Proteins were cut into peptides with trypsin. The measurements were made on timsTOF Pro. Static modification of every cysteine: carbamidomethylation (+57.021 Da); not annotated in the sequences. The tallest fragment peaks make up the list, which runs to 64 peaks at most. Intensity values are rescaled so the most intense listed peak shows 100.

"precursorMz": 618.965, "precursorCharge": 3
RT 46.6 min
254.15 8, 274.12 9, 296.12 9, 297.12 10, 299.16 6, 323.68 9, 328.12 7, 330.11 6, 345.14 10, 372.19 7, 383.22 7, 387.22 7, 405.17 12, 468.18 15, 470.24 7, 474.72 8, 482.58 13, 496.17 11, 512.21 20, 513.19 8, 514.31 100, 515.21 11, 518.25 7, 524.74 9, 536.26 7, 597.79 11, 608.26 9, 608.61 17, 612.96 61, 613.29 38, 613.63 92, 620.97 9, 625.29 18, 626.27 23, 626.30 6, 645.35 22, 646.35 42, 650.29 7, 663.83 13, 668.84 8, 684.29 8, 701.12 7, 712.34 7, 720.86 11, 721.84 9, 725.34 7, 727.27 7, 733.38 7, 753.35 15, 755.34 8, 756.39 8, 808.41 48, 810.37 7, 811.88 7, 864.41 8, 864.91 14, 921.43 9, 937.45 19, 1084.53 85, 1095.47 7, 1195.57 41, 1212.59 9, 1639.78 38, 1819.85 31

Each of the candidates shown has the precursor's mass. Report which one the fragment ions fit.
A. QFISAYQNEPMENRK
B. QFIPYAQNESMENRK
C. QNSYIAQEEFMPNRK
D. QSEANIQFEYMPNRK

Selected: D, QSEANIQFEYMPNRK. Tally of matched b and y ions: 0 for A, 0 for B, 2 for C and 8 for D.

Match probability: 99%
Assigned peaks: {"b3-NH3+": 328.12, "b3+": 345.14, "b5-H2O+": 512.21, "b5-NH3+": 513.19, "y4+": 514.31, "y9-H2O++": 597.79, "p-H2O+++": 612.96, "p-NH3+++": 613.29, "b6-H2O+": 625.29, "b6-NH3+": 626.27, "y5+": 645.35, "b7-H2O+": 753.35, "y6+": 808.41, "y13-NH3++": 811.88, "y7+": 937.45, "y8+": 1084.53, "y9-NH3+": 1195.57, "y9+": 1212.59, "y13+": 1639.78}